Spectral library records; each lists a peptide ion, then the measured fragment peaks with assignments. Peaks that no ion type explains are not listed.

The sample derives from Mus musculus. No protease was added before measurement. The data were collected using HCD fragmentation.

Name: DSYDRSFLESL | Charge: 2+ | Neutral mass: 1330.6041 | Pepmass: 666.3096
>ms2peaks
102.056/8.8 = imm. E
120.081/13.0 = imm. F
132.102/56.7 = y_1
136.076/25.2 = imm. Y
175.072/13.0 = a_2
199.072/9.7 = internal ES-H2O
201.124/16.5 = y_2-H2O
203.067/8.5 = b_2
207.113/4.0 = internal SF-CO
215.139/5.4 = internal LE-CO
217.082/6.5 = internal ES
219.134/100.0 = y_2
235.108/6.0 = internal SF
243.134/11.9 = internal LE
330.166/12.3 = y_3-H2O
637.259/5.8 = b_5
724.290/5.1 = b_6
843.364/8.2 = a_7
871.359/25.6 = b_7
956.449/14.0 = a_8
966.488/4.0 = y_8
984.444/33.7 = b_8
1085.492/10.4 = a_9
1113.487/44.5 = b_9
1182.508/5.3 = b_10-H2O
1200.519/7.1 = b_10
Confidence: 99%